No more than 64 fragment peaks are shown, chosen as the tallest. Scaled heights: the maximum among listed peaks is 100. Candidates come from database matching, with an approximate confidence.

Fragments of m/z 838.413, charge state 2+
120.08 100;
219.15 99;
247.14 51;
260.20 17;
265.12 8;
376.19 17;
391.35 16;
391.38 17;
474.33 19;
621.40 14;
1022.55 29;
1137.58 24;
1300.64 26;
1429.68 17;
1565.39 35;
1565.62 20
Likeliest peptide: FVEYDGENTFTILK [99%]
Calculated mass: 1674.8141 Da | Share of listed intensity explained: 81% | Bonds covered: 7 of 13 | Neutral mass: 1674.811 Da | Cleavage: one end was not made by the enzyme | Order not shown by the fragments: F1-V2, G6-T9, T11-I12, L13-K14
Explained peaks: 260.20 y2, 474.33 y4, 621.40 y5, 1022.55 y9, 1137.58 y10, 1300.64 y11, 1429.68 y12, 247.14 b2, 376.19 b3, 219.15 a2, 120.08 imm F

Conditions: Sample: Rattus norvegicus. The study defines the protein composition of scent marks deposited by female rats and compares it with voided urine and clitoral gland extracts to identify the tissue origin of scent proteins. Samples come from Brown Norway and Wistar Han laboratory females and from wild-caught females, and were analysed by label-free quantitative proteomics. Recorded for this sample: method: nanoLC-MS/MS, data-dependent acquisition, label-free. Proteolysis was carried out with trypsin.